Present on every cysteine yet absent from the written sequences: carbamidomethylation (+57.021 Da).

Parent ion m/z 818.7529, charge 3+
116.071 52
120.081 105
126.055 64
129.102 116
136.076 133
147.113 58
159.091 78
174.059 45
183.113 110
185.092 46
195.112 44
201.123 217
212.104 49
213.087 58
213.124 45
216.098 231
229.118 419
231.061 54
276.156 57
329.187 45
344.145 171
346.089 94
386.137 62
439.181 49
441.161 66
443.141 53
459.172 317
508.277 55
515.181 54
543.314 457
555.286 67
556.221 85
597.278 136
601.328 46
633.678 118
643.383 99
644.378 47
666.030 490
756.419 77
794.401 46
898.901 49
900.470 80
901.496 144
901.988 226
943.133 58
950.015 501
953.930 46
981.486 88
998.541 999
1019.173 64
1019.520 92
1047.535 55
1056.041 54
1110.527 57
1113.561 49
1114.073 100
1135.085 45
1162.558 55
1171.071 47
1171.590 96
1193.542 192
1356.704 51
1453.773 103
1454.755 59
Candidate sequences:
  LDDDPPPSTLLKDYQNVPGIEK (99%)
Modifications: none
Precursor mass error: +1.7 ppm
Cleavages seen: 12 of 21
Order not shown by the fragments: P7-K12, Y14-Q15, N16-V17, P18-I20
Fragment annotation: 129.102 is y_1-H2O | 136.076 is immonium Y | 147.113 is y_1 | 185.092 is internal PS | 195.112 is internal PP | 201.123 is a_2 | 213.087 is internal DP | 229.118 is b_2 | 231.061 is internal DD | 276.156 is y_2 | 344.145 is b_3 | 346.089 is internal DDD | 441.161 is b_4-H2O | 443.141 is internal DDDP | 459.172 is b_4 | 543.314 is y_5 | 556.221 is b_5 | 756.419 is y_7 | 901.496 is y_16(2+) | 950.015 is y_17(2+) | 998.541 is y_18(2+) | 1047.535 is y_9 | 1056.041 is y_19(2+) | 1113.561 is y_20(2+) | 1114.073 is y_20(2+) 13C | 1162.558 is y_10 | 1171.071 is y_21(2+)

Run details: Species of origin: Homo sapiens. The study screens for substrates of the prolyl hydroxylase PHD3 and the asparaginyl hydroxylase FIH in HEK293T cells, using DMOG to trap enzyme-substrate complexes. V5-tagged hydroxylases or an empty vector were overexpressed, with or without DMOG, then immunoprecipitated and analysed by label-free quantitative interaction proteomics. Recorded for this sample: strain: HEK293T; medium: DMEM with 10% fetal calf serum and 2 mM glutamine; method: Q Exactive, HCD, label-free. Enzymatic digestion was performed using trypsin. Peptides were fragmented with HCD.